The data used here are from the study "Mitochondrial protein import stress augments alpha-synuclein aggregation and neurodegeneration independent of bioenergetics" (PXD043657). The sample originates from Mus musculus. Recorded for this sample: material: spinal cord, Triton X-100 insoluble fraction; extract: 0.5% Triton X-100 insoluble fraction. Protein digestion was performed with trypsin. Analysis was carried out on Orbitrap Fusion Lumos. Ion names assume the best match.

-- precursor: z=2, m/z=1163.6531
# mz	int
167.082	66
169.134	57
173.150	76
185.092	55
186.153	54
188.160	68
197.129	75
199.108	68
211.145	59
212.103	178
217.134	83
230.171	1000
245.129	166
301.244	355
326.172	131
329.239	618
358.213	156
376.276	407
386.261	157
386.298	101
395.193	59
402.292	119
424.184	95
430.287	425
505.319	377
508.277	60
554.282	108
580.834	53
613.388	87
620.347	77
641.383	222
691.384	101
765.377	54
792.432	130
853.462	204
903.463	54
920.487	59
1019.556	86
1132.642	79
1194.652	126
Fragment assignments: 199.108: internal TP; 212.103: internal PN; 230.171: cleaved tag; 301.244: a1; 326.172: internal PDL; 329.239: b1; 376.276: y1; 402.292: a2; 424.184: internal PNPD; 430.287: b2; 505.319: y2; 554.282: internal PDLLD; 613.388: a4; 620.347: y3; 641.383: b4; 691.384: y4; 792.432: y5; 853.462: b6; 903.463: y6-NH3; 920.487: y6; 1019.556: y7; 1132.642: y8; 1194.652: b9
Putative peptide: (tmt)-VTPNPDLLDLVQTADEK(tmt) (confidence 0.99)
Mods: a TMT 6/10/11-plex tag on the N-terminus and a TMT 6/10/11-plex tag on K17
Formula: C97[13C]8H174N22[15N]2O34
Calculated mass: 2325.2833 Da
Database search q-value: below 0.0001
Organism: Mus musculus
Precursor neutral mass: 2325.292 Da